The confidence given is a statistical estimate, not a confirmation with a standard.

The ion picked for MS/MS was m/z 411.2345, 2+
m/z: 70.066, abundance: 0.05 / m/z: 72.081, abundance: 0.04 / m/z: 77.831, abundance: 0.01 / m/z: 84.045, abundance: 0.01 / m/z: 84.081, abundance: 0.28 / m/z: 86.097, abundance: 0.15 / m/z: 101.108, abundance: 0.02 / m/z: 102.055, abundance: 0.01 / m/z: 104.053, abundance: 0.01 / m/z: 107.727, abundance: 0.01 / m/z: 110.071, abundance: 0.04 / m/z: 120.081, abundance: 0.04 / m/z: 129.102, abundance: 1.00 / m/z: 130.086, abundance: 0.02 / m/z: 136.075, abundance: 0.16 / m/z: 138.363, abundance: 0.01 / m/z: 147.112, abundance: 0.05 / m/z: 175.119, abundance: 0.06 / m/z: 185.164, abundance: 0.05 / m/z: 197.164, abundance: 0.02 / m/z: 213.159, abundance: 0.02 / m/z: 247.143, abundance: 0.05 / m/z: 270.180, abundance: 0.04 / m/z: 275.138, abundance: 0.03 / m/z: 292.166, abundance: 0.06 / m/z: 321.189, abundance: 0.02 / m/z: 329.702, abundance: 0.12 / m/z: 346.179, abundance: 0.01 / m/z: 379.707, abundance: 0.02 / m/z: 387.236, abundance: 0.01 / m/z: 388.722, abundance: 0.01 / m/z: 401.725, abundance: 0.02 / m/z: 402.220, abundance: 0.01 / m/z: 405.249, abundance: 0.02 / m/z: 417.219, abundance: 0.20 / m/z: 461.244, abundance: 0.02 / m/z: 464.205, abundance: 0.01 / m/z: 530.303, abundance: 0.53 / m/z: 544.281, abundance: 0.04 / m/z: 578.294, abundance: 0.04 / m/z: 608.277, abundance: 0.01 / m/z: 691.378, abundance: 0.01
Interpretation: YKLANGR
Probability correct: 99%
Modified residues: none
Theoretical neutral mass: 820.4555 Da
Cleavages seen: 5 of 6
Source protein: Adenosylhomocysteinase (A0A7M6UV94)
Species: Nasonia vitripennis
Residues whose order the peaks leave open: N5-G6
Annotation:
m/z: 70.066, abundance: 0.05, id: ? / m/z: 72.081, abundance: 0.04, id: ? / m/z: 77.831, abundance: 0.01, id: ? / m/z: 84.045, abundance: 0.01, id: ? / m/z: 84.081, abundance: 0.28, id: imm. K-NH3 / m/z: 86.097, abundance: 0.15, id: imm. L/I / m/z: 101.108, abundance: 0.02, id: imm. K / m/z: 102.055, abundance: 0.01, id: ? / m/z: 104.053, abundance: 0.01, id: ? / m/z: 107.727, abundance: 0.01, id: ? / m/z: 110.071, abundance: 0.04, id: ? / m/z: 120.081, abundance: 0.04, id: ? / m/z: 129.102, abundance: 1.00, id: ? / m/z: 130.086, abundance: 0.02, id: ? / m/z: 136.075, abundance: 0.16, id: imm. Y / m/z: 138.363, abundance: 0.01, id: ? / m/z: 147.112, abundance: 0.05, id: ? / m/z: 175.119, abundance: 0.06, id: y1 / m/z: 185.164, abundance: 0.05, id: ? / m/z: 197.164, abundance: 0.02, id: ? / m/z: 213.159, abundance: 0.02, id: ? / m/z: 247.143, abundance: 0.05, id: ? / m/z: 270.180, abundance: 0.04, id: ? / m/z: 275.138, abundance: 0.03, id: b2-NH3 / m/z: 292.166, abundance: 0.06, id: b2 / m/z: 321.189, abundance: 0.02, id: y6-NH3^2+ / m/z: 329.702, abundance: 0.12, id: y6^2+ / m/z: 346.179, abundance: 0.01, id: y3 / m/z: 379.707, abundance: 0.02, id: ? / m/z: 387.236, abundance: 0.01, id: b3-H2O / m/z: 388.722, abundance: 0.01, id: ? / m/z: 401.725, abundance: 0.02, id: ? / m/z: 402.220, abundance: 0.01, id: ? / m/z: 405.249, abundance: 0.02, id: b3 / m/z: 417.219, abundance: 0.20, id: y4 / m/z: 461.244, abundance: 0.02, id: ? / m/z: 464.205, abundance: 0.01, id: ? / m/z: 530.303, abundance: 0.53, id: y5 / m/z: 544.281, abundance: 0.04, id: ? / m/z: 578.294, abundance: 0.04, id: ? / m/z: 608.277, abundance: 0.01, id: ? / m/z: 691.378, abundance: 0.01, id: ?

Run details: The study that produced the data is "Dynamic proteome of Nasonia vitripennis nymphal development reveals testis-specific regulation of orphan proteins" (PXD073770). In terms of species, the sample is from Nasonia vitripennis. Digestion enzyme: trypsin. The spectra were recorded on Q Exactive HF.